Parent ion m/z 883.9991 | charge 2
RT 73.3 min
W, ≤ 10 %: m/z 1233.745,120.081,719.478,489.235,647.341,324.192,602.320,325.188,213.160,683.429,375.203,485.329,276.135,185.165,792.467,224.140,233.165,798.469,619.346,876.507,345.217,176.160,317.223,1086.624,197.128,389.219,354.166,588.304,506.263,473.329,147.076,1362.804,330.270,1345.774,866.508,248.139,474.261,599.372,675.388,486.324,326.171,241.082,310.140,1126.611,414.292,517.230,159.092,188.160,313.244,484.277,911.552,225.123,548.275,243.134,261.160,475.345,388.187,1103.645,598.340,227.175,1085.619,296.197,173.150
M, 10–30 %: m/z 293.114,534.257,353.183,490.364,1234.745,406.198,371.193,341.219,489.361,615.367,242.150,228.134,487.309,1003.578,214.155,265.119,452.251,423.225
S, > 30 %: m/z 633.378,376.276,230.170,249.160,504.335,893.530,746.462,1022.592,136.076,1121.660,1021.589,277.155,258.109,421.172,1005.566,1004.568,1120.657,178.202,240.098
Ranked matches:
1. LYEQLVQFIEQK[+229.1629] | 0.99
Matched intensity: 77%; Cleavages seen: 10 of 11; Measured neutral mass: 1765.984 Da; Residues the ladder does not order: L1-Y2
Annotated peaks: 120.081: F immonium | 136.076: Y immonium | 185.165: int(LV-CO) | 213.160: int(LV) | 214.155: int(QL-CO) | 225.123: int(IE-H2O) | 228.134: int(VQ) | 230.170: cleaved tag | 233.165: int(FI-CO) | 240.098: int(EQ-H2O) | 242.150: int(QL) | 243.134: int(IE) | 248.139: int(QF-CO) | 249.160: a2 | 258.109: int(EQ) | 261.160: int(FI) | 265.119: int(YE-CO) | 276.135: int(QF) | 277.155: b2 | 293.114: int(YE) | 341.219: int(QLV) | 353.183: int(EQL-H2O) | 371.193: int(EQL) | 375.203: int(VQF) | 376.276: y1 | 388.187: b3-H2O | 389.219: int(QFI) | 406.198: b3 | 421.172: int(YEQ) | 486.324: y2-H2O | 487.309: y2-NH3 | 504.335: y2 | 506.263: a4 | 517.230: b4-NH3 | 534.257: b4 | 615.367: y3-H2O | 619.346: a5 | 633.378: y3 | 647.341: b5 | 746.462: y4 | 876.507: y5-NH3 | 893.530: y5 | 1003.578: y6-H2O | 1004.568: y6-NH3 | 1005.566: y6-NH3 13C | 1021.589: y6 | 1022.592: y6 13C | 1120.657: y7 | 1233.745: y8

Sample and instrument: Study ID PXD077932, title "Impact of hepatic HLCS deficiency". Sample species: Mus musculus. Sample details: run type: fraction series; material: liver; genotype: Hlcs floxed; time: 24 h fasted; tmt mix: eGFP-injected control and iCre-injected Hlcs liver knockout; fraction: 8. Digestion: trypsin. The measurements used Orbitrap Fusion Lumos as the mass spectrometer and HCD for fragmentation.